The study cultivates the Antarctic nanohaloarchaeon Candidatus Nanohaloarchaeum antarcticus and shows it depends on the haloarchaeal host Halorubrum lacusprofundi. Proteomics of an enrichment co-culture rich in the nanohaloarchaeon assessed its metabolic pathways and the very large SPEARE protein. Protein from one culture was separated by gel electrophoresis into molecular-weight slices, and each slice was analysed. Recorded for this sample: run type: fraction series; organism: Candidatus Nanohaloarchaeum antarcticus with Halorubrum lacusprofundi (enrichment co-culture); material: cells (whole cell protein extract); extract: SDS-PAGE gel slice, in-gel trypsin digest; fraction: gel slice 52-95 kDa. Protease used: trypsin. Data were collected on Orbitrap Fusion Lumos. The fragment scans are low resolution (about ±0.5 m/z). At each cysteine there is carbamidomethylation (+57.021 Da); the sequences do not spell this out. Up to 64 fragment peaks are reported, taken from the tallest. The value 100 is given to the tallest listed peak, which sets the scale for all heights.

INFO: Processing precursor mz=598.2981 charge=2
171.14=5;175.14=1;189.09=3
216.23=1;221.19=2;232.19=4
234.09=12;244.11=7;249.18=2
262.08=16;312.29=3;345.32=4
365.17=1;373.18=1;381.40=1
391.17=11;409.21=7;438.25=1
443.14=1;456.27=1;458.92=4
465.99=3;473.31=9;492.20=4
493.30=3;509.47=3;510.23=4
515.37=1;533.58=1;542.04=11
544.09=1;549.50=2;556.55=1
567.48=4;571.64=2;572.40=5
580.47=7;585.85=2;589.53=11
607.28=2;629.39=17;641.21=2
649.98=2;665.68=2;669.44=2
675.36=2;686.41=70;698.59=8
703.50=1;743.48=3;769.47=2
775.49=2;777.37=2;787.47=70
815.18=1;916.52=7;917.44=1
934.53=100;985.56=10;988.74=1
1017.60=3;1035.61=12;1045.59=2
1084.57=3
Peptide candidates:
#1 CTFTGGVQIGR 0.99
Modifications: only the fixed ones | Formula: C50H82N16O16S | Monoisotopic mass: 1194.5815 Da | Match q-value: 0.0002 | Measured neutral mass: 1194.582 Da | Order not shown by the fragments: none
Peak identities: 175.14 -> y1, 232.19 -> y2, 234.09 -> a2, 244.11 -> b2-H2O, 262.08 -> b2, 345.32 -> y3, 391.17 -> b3-H2O, 409.21 -> b3, 458.92 -> y9-H2O²⁺, 473.31 -> y4, 492.20 -> b4-H2O, 510.23 -> b4, 572.40 -> y5, 589.53 -> p-H2O²⁺, 629.39 -> y6, 686.41 -> y7, 769.47 -> y8-H2O, 787.47 -> y8, 916.52 -> y9-H2O, 917.44 -> y9-H2O+i, 934.53 -> y9, 1017.60 -> y10-H2O, 1035.61 -> y10